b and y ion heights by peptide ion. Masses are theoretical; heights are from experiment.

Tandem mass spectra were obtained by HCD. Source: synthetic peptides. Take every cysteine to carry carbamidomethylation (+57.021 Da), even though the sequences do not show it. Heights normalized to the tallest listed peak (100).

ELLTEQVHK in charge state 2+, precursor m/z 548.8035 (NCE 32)
147.113	24	y1
243.134	63	b2
284.172	37	y2
356.218	6	b3
371.198	22	y6²⁺
383.240	11	y3
427.740	44	y7²⁺
457.266	2	b4
484.282	12	y8²⁺
511.299	20	y4
640.341	40	y5
714.367	3	b6
741.389	100	y6
813.435	1	b7
854.473	69	y7
950.494	3	b8
967.557	1	y8

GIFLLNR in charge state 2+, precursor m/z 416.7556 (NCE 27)
171.113	26	b2
175.119	9	y1
258.169	1	y4²⁺
289.162	14	y2
318.181	20	b3
331.703	12	y5²⁺
388.245	1	y6²⁺
402.246	94	y3
431.265	2	b4
515.330	58	y4
544.349	1	b5
662.398	100	y5
775.482	1	y6

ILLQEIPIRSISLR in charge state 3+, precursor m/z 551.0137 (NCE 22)
175.119	1	y1
227.175	32	b2
340.259	5	b3
366.230	1	y6²⁺
375.235	1	y3
422.772	1	y7²⁺
468.318	2	b4
471.298	9	y8²⁺
527.840	7	y9²⁺
538.845	1	b9²⁺
575.351	1	y5
592.362	18	y10²⁺
597.361	1	b5
656.391	37	y11²⁺
710.445	1	b6
712.933	100	y12²⁺
769.475	13	y13²⁺

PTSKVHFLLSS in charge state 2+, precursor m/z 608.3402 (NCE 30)
193.082	42	y2
199.108	33	b2
306.166	13	y3
399.219	33	b7²⁺
414.235	11	b4
455.761	100	b8²⁺
512.303	74	b9²⁺
513.303	16	b5
555.819	33	b10²⁺
559.814	4	y10²⁺
650.362	21	b6
703.377	11	y6
797.430	16	b7
802.446	7	y7
910.515	30	b8
1017.573	18	y9
1023.599	15	b9
1118.620	15	y10

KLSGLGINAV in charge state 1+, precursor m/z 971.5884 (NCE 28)
242.186	3	b2
303.166	8	y3
329.218	3	b3
386.240	3	b4
499.324	42	b5
556.345	25	b6
586.356	7	y6
643.377	11	y7
669.429	100	b7
730.409	20	y8
783.472	43	b8
843.493	9	y9
854.509	60	b9

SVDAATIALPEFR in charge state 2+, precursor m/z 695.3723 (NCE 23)
175.119	2	y1
187.108	14	b2
302.135	19	b3
322.187	6	y2
373.172	18	b4
444.209	20	b5
451.230	1	y3
473.771	1	y8²⁺
544.809	1	y10²⁺
545.257	14	b6
548.283	91	y4
602.322	2	y11²⁺
651.856	1	y12²⁺
658.341	9	b7
661.367	51	y5
729.378	13	b8
732.404	100	y6
842.462	7	b9
845.488	33	y7
939.515	1	b10
946.536	47	y8
1017.573	17	y9
1068.557	1	b11
1088.610	4	y10
1203.637	11	y11

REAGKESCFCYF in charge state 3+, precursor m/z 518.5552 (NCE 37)
166.086	100	y1
271.656	1	b5²⁺
286.151	6	b2
329.150	12	y2
336.177	5	b6²⁺
357.188	11	b3
379.693	7	b7²⁺
414.210	22	b4
459.709	31	b8²⁺
533.243	13	b9²⁺
542.305	10	b5
671.347	19	b6
758.379	10	b7
918.410	8	b8
1065.478	3	b9

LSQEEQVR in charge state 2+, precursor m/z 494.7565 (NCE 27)
175.119	23	y1
201.123	40	b2
266.148	2	y4²⁺
274.187	19	y2
329.182	5	b3
330.669	1	y5²⁺
394.698	49	y6²⁺
402.246	21	y3
438.215	34	y7²⁺
458.225	6	b4
531.289	49	y4
587.267	2	b5
660.331	100	y5
715.326	2	b6
788.390	86	y6
814.394	1	b7
875.422	92	y7

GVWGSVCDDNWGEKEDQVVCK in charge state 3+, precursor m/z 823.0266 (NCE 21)
147.113	12	y1
157.097	12	b2
343.176	14	b3
400.198	17	b4
487.230	9	b5
586.298	9	b6
596.287	5	y10²⁺
746.329	18	b7
746.348	18	y12²⁺
748.366	12	y6
861.375	18	y14²⁺
941.391	59	y15²⁺
990.925	37	y16²⁺
1034.441	47	y17²⁺
1062.952	100	y18²⁺
1155.991	31	y19²⁺
1191.567	5	y10

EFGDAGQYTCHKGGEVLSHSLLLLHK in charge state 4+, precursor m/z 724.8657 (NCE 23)
147.113	19	y1
277.118	24	b2
284.172	8	y2
449.167	5	b4
480.803	9	y8²⁺
510.340	6	y4
520.204	5	b5
524.319	5	y9²⁺
544.326	5	y15³⁺
590.012	4	y16³⁺
677.039	17	y18³⁺
691.974	4	b19³⁺
731.393	52	y19³⁺
736.508	9	y6
751.938	8	y14²⁺
774.079	17	y20³⁺
793.086	99	y21³⁺
815.986	6	y15²⁺
816.765	58	y22³⁺
823.540	11	y7
834.069	6	b23³⁺
855.108	12	y23³⁺
874.115	100	y24³⁺
917.450	16	b25³⁺